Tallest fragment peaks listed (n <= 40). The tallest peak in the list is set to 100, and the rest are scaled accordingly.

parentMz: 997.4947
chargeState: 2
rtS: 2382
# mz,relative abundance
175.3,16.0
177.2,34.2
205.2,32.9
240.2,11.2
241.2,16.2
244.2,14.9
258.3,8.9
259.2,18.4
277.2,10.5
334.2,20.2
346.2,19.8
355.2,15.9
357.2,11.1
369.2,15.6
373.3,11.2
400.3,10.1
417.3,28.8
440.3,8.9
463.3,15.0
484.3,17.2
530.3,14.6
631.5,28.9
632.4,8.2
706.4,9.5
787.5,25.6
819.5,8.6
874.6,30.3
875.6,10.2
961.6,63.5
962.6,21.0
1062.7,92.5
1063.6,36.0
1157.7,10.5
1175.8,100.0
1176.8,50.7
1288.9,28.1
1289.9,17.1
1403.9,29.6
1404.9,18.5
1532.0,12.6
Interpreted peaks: 175.3 = y1 +R | 346.2 = y3 +GN | 417.3 = y4 +A | 530.3 = y5 +L | 631.5 = y6 +T | 787.5 = y8 +GV | 874.6 = y9 +S | 961.6 = y10 +S | 1062.7 = y11 +T | 1175.8 = y12 +L | 1288.9 = y13 +I | 1403.9 = y14 +D | 1532.0 = y15 +Q | 205.2 = b2 +GF | 334.2 = b3 +E | 463.3 = b4 +E | 706.4 = b6 +QD | 819.5 = b7 +I | 400.3 = y4-NH3 | 1157.7 = y12-H2O | 177.2 = a2 | 632.4 = y6+i | 875.6 = y9+i | 962.6 = y10+i | 1063.6 = y11+i | 1176.8 = y12+i | 1289.9 = y13+i | 1404.9 = y14+i
Call: GFEEQDILTSSGVTLAGNR [firm, 99%]
Modified residues: none
Chemical formula: C84H136N24O32
Bond coverage: 15 of 18
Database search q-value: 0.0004
Residues whose order the peaks leave open: G1-F2, G12-V13, G17-N18

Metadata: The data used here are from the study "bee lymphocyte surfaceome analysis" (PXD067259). The sample under study is from Apis mellifera. The sample: material: hemocytes; extract: cell-surface tryptic shaving peptides. Proteolysis: trypsin. Precursors were fragmented using HCD; instrument: Orbitrap Exploris 240. Fragment masses are of low resolution, good to about 0.5 m/z.